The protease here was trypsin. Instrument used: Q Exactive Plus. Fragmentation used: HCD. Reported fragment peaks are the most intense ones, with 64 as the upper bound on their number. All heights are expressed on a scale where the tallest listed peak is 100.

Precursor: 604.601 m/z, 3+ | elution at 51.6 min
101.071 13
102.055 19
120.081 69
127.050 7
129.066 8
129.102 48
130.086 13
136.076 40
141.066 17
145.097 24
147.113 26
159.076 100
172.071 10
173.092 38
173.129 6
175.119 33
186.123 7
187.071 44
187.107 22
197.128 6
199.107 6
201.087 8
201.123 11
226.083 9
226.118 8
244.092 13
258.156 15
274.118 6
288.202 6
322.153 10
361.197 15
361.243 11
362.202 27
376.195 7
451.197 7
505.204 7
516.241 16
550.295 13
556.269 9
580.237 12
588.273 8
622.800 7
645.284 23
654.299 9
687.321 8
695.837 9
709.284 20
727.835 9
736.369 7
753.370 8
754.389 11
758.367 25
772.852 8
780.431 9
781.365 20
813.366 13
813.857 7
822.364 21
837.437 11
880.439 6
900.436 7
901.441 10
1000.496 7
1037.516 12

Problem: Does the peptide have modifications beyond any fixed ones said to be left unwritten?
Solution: Yes, the following: oxidation on M14.

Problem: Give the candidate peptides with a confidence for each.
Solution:
  DAGNFDQNKLEEEM(ox)R - 0.99

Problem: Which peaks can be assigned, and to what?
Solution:
- y1, 175.119
- y2, 322.153
- y3, 451.197
- y4, 580.237
- y5, 709.284
- y6, 822.364
- y10^2, 654.299
- y11^2, 727.835
- y13^2, 813.366
- b2, 187.071
- b3, 244.092
- b5, 505.204
- y2-CH4SO, 258.156
- y4-CH4SO, 516.241
- y5-CH4SO, 645.284
- y6-CH4SO, 758.367
- y9-NH3^2, 588.273
- y11-CH4SO^2, 695.837
- y13-CH4SO^2, 781.365
- b3-H2O, 226.083
- a2, 159.076
- immonium Q, 101.071
- immonium E, 102.055
- immonium F, 120.081

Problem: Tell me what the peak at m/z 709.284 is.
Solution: Assignment for m/z 709.284: y5, i.e. the last 5 residues (EEEMR), charge 1+.

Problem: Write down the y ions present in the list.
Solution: y1, y2, y3, y4, y5, y6, y10, y11 and y13.